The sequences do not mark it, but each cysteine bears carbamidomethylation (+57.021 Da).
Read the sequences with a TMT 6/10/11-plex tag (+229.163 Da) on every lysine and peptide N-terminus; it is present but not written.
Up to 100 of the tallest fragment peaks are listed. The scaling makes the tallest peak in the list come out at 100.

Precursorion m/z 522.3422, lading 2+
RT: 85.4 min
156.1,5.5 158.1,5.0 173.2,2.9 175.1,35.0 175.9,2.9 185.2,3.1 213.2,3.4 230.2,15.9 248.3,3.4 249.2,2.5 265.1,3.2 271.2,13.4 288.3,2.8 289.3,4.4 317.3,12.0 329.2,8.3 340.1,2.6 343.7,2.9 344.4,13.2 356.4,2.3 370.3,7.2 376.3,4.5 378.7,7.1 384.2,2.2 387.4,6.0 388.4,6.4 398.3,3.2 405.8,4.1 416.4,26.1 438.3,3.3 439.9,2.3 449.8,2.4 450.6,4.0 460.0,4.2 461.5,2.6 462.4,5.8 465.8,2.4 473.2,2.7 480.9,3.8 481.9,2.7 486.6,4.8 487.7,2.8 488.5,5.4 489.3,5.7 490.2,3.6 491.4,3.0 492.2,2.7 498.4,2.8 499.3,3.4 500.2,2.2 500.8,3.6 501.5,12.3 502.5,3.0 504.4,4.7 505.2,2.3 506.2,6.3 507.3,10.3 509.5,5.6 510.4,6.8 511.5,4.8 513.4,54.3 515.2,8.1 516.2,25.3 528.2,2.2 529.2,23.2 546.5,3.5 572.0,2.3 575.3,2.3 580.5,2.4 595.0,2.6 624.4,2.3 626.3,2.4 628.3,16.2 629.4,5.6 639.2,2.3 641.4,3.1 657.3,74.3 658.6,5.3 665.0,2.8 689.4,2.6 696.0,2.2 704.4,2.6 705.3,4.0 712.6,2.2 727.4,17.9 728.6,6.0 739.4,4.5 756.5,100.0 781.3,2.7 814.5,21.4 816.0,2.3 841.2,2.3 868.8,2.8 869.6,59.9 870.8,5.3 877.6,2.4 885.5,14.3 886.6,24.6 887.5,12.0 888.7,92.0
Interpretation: SVLQVIR
ID confidence: 99%
PTMs: only the fixed ones
Formula: C44[13C]4H87N12[15N]O12
Explained intensity: 50%
Cleavages seen: 6 of 6
Protein's organism: Paratrimastix pyriformis
Observed mass: 1042.670 Da
Residues whose order the peaks leave open: none
Fragment assignments:
m/z 175.1: y1
m/z 271.2: y2-NH3
m/z 288.3: y2
m/z 317.3: b1
m/z 387.4: y3
m/z 398.3: b2-H2O
m/z 416.4: b2
m/z 501.5: a3
m/z 513.4: parent-H2O^2
m/z 515.2: y4
m/z 529.2: b3
m/z 628.3: y5
m/z 657.3: b4
m/z 727.4: y6
m/z 728.6: y6 M+1
m/z 739.4: b5-NH3
m/z 756.5: b5
m/z 869.6: b6
m/z 870.8: b6 M+1

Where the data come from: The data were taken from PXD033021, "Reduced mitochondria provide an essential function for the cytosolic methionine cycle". Material from Paratrimastix pyriformis was analysed. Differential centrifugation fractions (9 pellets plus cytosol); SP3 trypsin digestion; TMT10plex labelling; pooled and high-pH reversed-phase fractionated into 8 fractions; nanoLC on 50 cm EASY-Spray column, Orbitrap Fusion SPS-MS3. Sample conditions: material: cells; tmt channels: differential centrifugation subcellular fractions (LOPIT). enzyme=trypsin. Acquisition details: instrument Orbitrap Fusion, fragmentation CID. Expect fragment mass errors of up to 0.5 m/z.